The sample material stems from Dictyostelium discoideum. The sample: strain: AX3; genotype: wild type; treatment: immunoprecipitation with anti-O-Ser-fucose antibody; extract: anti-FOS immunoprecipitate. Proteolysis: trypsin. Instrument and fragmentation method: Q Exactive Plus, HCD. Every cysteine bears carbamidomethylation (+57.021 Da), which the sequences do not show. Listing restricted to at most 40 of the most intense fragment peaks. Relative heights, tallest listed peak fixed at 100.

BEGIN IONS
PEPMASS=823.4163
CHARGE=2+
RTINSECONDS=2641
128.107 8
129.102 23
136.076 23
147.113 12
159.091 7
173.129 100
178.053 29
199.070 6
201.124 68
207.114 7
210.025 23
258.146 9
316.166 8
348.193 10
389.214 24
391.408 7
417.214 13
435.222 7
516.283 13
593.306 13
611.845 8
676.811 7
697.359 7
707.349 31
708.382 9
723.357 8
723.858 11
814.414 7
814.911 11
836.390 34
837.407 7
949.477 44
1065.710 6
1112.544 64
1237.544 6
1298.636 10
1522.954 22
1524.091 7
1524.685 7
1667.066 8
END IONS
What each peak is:
| m/z | ion |
|---|---|
| 147.113 | y1 |
| 389.214 | y3 |
| 593.306 | y5 |
| 707.349 | y6 |
| 836.390 | y7 |
| 949.477 | y8 |
| 1112.544 | y9 |
| 1298.636 | y11 |
| 723.357 | y12++ |
| 201.124 | b2 |
| 348.193 | b3 |
| 435.222 | b4 |
| 697.359 | b6 |
| 129.102 | y1-H2O |
| 258.146 | y2-NH3 |
| 417.214 | b4-H2O |
| 516.283 | b5-H2O |
| 173.129 | a2 |
| 814.414 | p-H2O++ |
| 814.911 | p-NH3++ |
| 136.076 | Y immonium |
| 723.858 | y12++ M+1 |
Plausible peptides:
1. TVFSVYLENGFNQK, high, 99%
Formula: C76H112N18O23
Calculated mass: 1644.8148 Da
Matched intensity: 75%
Cleavages seen: 10 of 13
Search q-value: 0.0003
From protein: FNIP repeat-containing protein (DDB_G0283195, Q1ZXF9)
Residues: 894-907
Organism: Dictyostelium discoideum